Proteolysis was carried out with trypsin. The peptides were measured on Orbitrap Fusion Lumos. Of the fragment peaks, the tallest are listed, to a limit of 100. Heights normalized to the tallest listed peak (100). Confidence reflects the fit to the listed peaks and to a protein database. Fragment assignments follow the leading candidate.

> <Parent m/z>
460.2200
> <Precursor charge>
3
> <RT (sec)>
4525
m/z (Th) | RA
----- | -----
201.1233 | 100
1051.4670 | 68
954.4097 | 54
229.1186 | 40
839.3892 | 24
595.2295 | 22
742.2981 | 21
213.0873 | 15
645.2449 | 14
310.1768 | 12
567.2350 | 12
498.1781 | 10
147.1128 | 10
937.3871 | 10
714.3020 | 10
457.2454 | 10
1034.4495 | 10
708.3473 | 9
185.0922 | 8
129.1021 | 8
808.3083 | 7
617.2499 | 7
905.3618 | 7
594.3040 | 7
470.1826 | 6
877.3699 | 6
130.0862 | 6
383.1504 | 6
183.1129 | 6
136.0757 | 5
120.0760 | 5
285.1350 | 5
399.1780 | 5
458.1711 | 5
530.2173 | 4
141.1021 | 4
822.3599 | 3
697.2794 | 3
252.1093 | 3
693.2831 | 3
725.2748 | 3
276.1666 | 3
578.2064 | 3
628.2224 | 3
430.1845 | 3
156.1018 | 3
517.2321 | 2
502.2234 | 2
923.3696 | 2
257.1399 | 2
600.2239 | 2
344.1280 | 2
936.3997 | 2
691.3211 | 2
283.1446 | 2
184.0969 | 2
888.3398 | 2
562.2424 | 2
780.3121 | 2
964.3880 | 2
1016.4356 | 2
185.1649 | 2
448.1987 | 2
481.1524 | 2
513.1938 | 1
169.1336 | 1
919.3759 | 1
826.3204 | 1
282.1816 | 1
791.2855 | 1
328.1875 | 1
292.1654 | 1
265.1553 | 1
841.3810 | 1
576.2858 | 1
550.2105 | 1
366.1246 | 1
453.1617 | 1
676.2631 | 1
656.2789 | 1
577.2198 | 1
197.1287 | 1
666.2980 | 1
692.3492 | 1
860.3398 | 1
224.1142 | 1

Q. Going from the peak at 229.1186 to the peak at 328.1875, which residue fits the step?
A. The difference is 99.0689, which corresponds to valine (V), residue mass 99.0684.

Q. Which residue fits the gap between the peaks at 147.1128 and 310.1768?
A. Here the gap is 163.0640, a match for tyrosine (Y) with its residue mass of 163.0633.

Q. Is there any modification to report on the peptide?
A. No, none to report.

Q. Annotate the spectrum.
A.
* 129.1021 = y1-18
* 130.0862 = y1-17
* 136.0757 = immonium Y
* 147.1128 = y1
* 169.1336 = int VP-28
* 185.0922 = int PD-28
* 197.1287 = int VP
* 201.1233 = a2
* 213.0873 = int PD
* 224.1142 = int NH-28
* 229.1186 = b2
* 252.1093 = int NH
* 257.1399 = int HF-28
* 285.1350 = int HF
* 292.1654 = y2-18
* 310.1768 = y2
* 328.1875 = b3
* 344.1280 = int PDM
* 383.1504 = int MNH
* 399.1780 = int NHF
* 448.1987 = int HFY
* 457.2454 = y3
* 458.1711 = int PDMN
* 498.1781 = int DMNH
* 517.2321 = y8-18^2
* 530.2173 = int MNHF
* 562.2424 = int NHFY
* 594.3040 = y4
* 595.2295 = int PDMNH
* 691.3211 = y5-17
* 708.3473 = y5
* 742.2981 = int PDMNHF
* 822.3599 = y6-17
* 839.3892 = y6
* 936.3997 = y7-18
* 937.3871 = y7-17
* 954.4097 = y7
* 1034.4495 = y8-17
* 1051.4670 = y8

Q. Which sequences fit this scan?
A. DLVPDMNHFYK
Probability: 99%

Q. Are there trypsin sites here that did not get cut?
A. There are none.

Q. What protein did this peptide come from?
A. Succinate dehydrogenase [ubiquinone] iron-sulfur subunit, mitochondrial (g.18383, A0A1B6GN00, Cuerna arida), residues 102 to 112 (not unique: other genes encoding it, 1).

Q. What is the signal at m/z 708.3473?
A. Peak at m/z 708.3473, assigned y5: the last 5 residues (NHFYK), charge 1+.